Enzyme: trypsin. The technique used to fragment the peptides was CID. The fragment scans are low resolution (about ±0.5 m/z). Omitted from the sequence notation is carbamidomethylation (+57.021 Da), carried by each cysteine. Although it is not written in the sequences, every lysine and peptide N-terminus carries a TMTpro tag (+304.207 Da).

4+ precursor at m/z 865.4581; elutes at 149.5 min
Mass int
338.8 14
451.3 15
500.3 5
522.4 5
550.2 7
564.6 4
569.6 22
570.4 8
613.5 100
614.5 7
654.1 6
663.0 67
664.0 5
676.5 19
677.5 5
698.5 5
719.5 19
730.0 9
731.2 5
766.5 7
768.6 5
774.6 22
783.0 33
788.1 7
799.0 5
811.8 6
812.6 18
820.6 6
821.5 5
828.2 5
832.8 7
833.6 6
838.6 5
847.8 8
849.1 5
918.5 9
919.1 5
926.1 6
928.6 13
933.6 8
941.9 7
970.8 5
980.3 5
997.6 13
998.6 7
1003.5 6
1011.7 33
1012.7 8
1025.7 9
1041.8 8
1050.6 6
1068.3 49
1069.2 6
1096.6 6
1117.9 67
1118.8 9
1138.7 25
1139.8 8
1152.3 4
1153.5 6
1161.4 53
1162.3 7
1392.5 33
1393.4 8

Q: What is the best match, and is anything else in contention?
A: QFEGMQLPAASELEWLVPEHDAPQK
Match confidence: high, 99%

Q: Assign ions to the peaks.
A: {"451.3": "y(1)", "676.5": "y(3)", "338.8": "y(3)^2", "500.3": "y(6)^2", "613.5": "y(8)^2", "663.0": "y(9)^2", "719.5": "y(10)^2", "933.6": "y(13)^2", "1041.8": "y(15)^2", "1161.4": "y(18)^2", "774.6": "y(18)^3", "766.5": "b(4)", "1025.7": "b(6)", "1138.7": "b(7)", "918.5": "b(14)^2", "1011.7": "b(15)^2", "1068.3": "b(16)^2", "1117.9": "b(17)^2", "1392.5": "b(22)^2", "677.5": "y(3) 13C", "1139.8": "b(7) 13C"}